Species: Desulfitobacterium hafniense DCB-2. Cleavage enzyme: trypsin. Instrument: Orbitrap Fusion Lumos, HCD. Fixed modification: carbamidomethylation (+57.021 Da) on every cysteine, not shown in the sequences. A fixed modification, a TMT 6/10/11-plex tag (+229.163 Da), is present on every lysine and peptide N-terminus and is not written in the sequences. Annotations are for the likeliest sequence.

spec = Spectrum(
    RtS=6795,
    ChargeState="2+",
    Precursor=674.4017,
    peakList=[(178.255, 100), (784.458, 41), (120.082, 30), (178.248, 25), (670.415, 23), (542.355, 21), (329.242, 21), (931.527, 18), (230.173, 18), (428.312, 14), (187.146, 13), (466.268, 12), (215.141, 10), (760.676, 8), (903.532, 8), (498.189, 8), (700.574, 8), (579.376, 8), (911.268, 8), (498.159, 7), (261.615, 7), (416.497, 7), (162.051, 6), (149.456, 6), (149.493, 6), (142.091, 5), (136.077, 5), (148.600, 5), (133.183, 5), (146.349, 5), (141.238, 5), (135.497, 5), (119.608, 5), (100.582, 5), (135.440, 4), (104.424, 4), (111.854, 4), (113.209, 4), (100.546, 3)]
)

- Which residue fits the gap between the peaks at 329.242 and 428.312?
  The gap is 99.070, which matches valine (V), residue mass 99.068.

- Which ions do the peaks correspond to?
  b1 329.242 | b2 428.312 | b3 542.355 | b4 670.415 | b5 784.458 | b6 931.527 | a6 903.532 | F immonium 120.082 | intact tag 230.173

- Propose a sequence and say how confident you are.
  VVNQNFLTLA, firm